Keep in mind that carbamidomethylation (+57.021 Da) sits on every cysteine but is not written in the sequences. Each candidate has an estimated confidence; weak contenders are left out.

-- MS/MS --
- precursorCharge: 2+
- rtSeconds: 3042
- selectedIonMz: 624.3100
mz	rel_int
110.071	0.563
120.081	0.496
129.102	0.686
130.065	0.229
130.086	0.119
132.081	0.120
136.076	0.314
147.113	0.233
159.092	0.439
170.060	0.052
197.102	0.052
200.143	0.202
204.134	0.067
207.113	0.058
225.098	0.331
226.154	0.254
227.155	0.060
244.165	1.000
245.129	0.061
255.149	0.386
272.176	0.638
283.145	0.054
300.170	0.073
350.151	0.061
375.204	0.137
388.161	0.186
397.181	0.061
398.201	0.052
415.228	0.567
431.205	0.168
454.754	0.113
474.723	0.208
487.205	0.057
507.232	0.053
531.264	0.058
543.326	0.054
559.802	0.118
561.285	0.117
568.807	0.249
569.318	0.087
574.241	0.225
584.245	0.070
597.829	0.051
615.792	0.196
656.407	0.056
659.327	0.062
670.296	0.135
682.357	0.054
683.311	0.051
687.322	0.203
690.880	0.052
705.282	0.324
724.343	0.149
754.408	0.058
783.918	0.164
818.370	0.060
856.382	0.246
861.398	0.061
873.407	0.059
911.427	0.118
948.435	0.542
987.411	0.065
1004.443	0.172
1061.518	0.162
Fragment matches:
y1	147.113
y2	244.165
y3	375.204
y4	561.285
y5	724.343
y6	861.398
y6++	431.205
y7	948.435
y7++	474.723
y8	1061.518
y8++	531.264
b2	300.170
b5	687.322
b6	873.407
b7	1004.443
y1-H2O	129.102
y1-NH3	130.086
y2-H2O	226.154
a2	272.176
a5	659.327
p-NH3++	615.792
int SH-CO	197.102
int SH	225.098
int YW	350.151
int SHY	388.161
int HYW	487.205
int SHYW	574.241
imm. H	110.071
imm. Y	136.076
imm. W	159.092
Peptide matches:
1) WLSHYWMPK (0.90)
Formula: C62H82N14O12S; Error: +7.8 ppm; Matched intensity: 62%; Cleavages seen: 8 of 8; Source protein: Asparagine synthetase [glutamine-hydrolyzing] (ASNS, P08243); Observed mass: 1246.605 Da; Order not fixed by the main ion series: none

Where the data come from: The sample was sourced from Homo sapiens. Acquired with HCD fragmentation.